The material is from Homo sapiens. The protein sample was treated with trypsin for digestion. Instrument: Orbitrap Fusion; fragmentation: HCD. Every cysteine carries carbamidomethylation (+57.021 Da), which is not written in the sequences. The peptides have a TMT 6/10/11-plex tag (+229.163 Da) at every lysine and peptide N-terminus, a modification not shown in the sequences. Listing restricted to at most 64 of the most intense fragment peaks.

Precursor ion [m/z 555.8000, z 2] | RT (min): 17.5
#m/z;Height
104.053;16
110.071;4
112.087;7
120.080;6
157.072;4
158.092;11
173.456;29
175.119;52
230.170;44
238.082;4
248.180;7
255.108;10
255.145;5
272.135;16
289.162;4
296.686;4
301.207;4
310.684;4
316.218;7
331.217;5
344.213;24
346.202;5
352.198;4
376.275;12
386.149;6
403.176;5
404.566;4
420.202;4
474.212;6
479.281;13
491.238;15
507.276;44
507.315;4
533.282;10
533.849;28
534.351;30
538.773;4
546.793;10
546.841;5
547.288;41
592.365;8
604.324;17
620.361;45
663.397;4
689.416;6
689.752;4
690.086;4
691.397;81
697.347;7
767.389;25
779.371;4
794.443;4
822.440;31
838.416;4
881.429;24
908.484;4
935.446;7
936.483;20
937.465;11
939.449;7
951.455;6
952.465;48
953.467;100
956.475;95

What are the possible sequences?
NYIAMNR
Match confidence: 99%

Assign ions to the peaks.
691.397 [b4] | 175.119 [y1] | 620.361 [b3] | 230.170 [whole tag] | 507.276 [b2] | 547.288 [prec-NH3++] | 822.440 [b5] | 767.389 [y6] | 344.213 [b1] | 936.483 [b6] | 604.324 [y5] | 272.135 [y2-NH3] | 104.053 [Imm-M] | 491.238 [y4] | 479.281 [a2] | 158.092 [y1-NH3] | 546.793 [prec-H2O++] | 592.365 [a3] | 112.087 [Imm-R-NH3] | 316.218 [a1] | 474.212 [y4-NH3] | 403.176 [y3-NH3] | 289.162 [y2] | 420.202 [y3] | 794.443 [a5] | 908.484 [a6]

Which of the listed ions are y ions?
y1, y2, y3, y4, y5 and y6.

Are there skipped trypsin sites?
Count: 0.

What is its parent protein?
Cilia- and flagella-associated protein 77 (CFAP77, Q6ZQR2), residues 155 to 161.

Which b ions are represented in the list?
b1, b2, b3, b4, b5 and b6.